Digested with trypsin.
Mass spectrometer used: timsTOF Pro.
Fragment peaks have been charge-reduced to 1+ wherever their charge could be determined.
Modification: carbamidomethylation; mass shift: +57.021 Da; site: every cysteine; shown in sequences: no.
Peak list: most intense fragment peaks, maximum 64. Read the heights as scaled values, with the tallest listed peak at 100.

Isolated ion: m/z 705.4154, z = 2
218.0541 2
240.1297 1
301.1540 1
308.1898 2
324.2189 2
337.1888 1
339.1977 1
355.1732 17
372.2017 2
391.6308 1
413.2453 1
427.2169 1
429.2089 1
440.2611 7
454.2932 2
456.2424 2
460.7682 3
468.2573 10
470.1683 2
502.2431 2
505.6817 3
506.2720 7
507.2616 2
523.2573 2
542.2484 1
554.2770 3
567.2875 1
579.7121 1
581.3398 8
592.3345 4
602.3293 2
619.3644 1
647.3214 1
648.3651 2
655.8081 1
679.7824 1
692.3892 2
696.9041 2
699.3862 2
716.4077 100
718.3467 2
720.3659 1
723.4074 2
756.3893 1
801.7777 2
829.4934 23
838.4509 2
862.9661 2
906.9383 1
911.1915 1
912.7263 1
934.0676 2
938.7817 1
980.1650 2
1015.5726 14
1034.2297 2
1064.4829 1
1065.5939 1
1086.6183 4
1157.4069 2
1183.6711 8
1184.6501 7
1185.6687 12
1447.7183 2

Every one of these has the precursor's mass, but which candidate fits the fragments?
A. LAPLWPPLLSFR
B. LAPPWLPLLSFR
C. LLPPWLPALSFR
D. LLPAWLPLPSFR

Choose D, LLPAWLPLPSFR. The number of matched b and y ions is 3 for A, 0 for B, 3 for C and 9 for D.

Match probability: 99%
Labelled peaks: 468.2573 = internal LPAW, 506.2720 = y4+, 581.3398 = b5+, 592.3345 = y10++, 602.3293 = y5-NH3+, 619.3644 = y5+, 696.9041 = parent-NH3++, 699.3862 = y6-NH3+, 716.4077 = y6+, 829.4934 = y7+, 1015.5726 = y8+, 1086.6183 = y9+, 1183.6711 = y10+